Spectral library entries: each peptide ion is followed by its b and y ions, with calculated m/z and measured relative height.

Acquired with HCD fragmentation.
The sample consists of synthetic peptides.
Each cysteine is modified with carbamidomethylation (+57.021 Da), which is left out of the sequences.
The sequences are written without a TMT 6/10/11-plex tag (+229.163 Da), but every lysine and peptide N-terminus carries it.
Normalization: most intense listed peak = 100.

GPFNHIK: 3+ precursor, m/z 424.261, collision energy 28
287.192 5 b1
313.713 25 y3(2+)
370.734 4 y4(2+)
376.276 100 y1
384.244 2 b2
391.711 60 b5(2+)
448.253 12 b6(2+)
489.360 56 y2
531.313 13 b3
626.419 6 y3
645.356 69 b4
782.415 7 b5

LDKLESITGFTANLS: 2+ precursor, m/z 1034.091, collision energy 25
219.134 1 y2
333.177 1 y3
343.254 1 b1
404.214 1 y4
458.281 9 b2
505.262 3 y5
629.395 3 b7(2+)
679.918 5 b8(2+)
708.429 4 b9(2+)
709.352 1 y7
781.963 18 b10(2+)
810.399 4 y8
832.487 26 b11(2+)
868.006 28 b12(2+)
925.027 69 b13(2+)
928.623 2 b4
981.569 100 b14(2+)
1010.515 2 y10
1057.666 5 b5
1144.698 1 b6
1257.782 5 b7
1358.830 3 b8
1415.851 1 b9
1562.919 2 b10
1609.900 1 y13

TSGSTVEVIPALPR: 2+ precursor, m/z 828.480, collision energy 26
175.119 20 y1
272.172 37 y2
331.218 57 b1
385.256 8 y3
418.250 29 b2
456.293 4 y4
475.271 15 b3
553.346 97 y5
562.303 21 b4
663.351 22 b5
666.430 24 y6
762.419 35 b6
765.498 43 y7
891.462 59 b7
894.541 29 y8
990.531 54 b8
993.609 16 y9
1094.657 13 y10
1103.615 100 b9
1181.689 8 y11
1325.742 38 y13
1384.788 19 b12